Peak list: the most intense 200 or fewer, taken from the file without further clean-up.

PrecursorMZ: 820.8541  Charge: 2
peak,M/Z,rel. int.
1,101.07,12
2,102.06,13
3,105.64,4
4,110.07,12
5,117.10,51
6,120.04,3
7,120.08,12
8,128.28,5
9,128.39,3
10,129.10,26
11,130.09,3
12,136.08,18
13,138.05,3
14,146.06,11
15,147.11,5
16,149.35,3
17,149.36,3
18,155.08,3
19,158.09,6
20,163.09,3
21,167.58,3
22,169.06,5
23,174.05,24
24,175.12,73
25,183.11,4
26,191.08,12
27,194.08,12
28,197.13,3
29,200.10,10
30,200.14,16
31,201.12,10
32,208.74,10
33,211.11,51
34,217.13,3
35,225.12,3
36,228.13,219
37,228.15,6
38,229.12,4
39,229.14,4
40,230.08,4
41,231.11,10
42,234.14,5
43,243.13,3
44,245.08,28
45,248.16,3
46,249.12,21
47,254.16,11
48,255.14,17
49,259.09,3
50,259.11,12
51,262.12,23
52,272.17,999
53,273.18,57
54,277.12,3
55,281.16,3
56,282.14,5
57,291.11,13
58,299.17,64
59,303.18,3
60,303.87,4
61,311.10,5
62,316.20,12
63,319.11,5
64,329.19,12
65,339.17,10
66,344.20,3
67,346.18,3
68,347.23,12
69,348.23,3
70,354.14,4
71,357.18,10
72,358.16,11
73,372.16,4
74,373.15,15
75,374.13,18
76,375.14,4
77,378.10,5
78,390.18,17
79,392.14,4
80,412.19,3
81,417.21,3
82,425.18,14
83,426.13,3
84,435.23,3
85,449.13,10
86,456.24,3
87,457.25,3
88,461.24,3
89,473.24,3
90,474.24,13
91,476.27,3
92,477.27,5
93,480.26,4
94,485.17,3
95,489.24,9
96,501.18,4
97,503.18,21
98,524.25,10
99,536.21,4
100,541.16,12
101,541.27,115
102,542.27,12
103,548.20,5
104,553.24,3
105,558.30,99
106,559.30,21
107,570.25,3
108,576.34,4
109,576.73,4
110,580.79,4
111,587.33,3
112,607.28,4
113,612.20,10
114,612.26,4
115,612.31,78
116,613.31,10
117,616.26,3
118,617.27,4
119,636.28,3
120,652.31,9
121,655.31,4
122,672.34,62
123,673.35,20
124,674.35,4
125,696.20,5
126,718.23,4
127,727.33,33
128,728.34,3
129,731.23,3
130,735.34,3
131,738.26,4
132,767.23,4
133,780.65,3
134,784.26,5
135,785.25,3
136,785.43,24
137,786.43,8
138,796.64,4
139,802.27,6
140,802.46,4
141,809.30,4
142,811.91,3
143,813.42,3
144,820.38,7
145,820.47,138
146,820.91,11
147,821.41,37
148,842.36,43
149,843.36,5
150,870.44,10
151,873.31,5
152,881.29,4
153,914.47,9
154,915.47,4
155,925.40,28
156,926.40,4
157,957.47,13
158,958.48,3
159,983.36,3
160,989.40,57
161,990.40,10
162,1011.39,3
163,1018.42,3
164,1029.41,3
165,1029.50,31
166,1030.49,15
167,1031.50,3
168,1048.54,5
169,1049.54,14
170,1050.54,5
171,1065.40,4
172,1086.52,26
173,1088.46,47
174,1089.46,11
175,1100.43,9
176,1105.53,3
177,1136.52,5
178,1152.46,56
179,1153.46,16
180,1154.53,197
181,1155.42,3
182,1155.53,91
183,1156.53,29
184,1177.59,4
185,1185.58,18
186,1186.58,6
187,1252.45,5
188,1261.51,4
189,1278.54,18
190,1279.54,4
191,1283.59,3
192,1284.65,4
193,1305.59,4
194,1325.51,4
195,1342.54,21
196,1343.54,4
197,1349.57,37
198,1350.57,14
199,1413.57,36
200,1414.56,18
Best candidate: VQAW(kyn)YM(ox)DDAPGDPR
ID confidence: 0.90
Mods: oxidation to kynurenine on W4 and oxidation on M6 | Elemental formula: C70H101N19O25S | Precursor error: -0.0 ppm | Intensity explained: 59% | Backbone bonds with an ion: 10 of 13 | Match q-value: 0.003 | Protein: Acireductone dioxygenase (ADI1, Q9BV57) | Position in protein: 2-15 | Organism: Homo sapiens | Precursor neutral mass: 1639.694 Da | Residues the ladder does not order: V1-Q2, P10-D12
What each peak is:
101.07 Imm-Q
136.08 Imm-Y
155.08 internal-PG
158.09 y1-NH3
175.12 y1
200.10 internal-QA
200.14 a2
211.11 b2-NH3
228.13 b2
229.14 b2 isotope
254.16 y2-H2O
255.14 y2-NH3
262.12 internal-AW(kyn)
272.17 y2
273.18 y2 isotope
281.16 b3-H2O
282.14 b3-NH3
299.17 b3
311.10 internal-YM(ox)
354.14 internal-W(kyn)Y
378.10 internal-M(ox)DD
390.18 internal-QAW(kyn)
425.18 internal-AW(kyn)Y
426.13 internal-YM(ox)D
449.13 internal-M(ox)DDA
489.24 b4
501.18 internal-W(kyn)YM(ox)
524.25 y5-NH3
541.16 internal-YM(ox)DD
541.27 y5
542.27 y5 isotope
553.24 internal-QAW(kyn)Y
576.73 y10^2
612.31 y6
613.31 y6 isotope
652.31 b5
727.33 y7
728.34 y7 isotope
735.34 b6-CH4SO
842.36 y8
843.36 y8 isotope
925.40 y9-CH4SO
926.40 y9-CH4SO isotope
989.40 y9
990.40 y9 isotope
1011.39 b8-H2O
1088.46 y10-CH4SO
1089.46 y10-CH4SO isotope
1100.43 b9
1152.46 y10
1153.46 y10 isotope
1278.54 y11-CH4SO
1279.54 y11-CH4SO isotope
1325.51 y11-NH3
1342.54 y11
1343.54 y11 isotope
1349.57 y12-CH4SO
1350.57 y12-CH4SO isotope
1413.57 y12
1414.56 y12 isotope

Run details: Derived from Homo sapiens. The sample: material: right atrium biopsy; clinical group: mitral valve regurgitation; fraction: 2. The peptides result from digestion with trypsin. Run on Q Exactive, fragmented with HCD.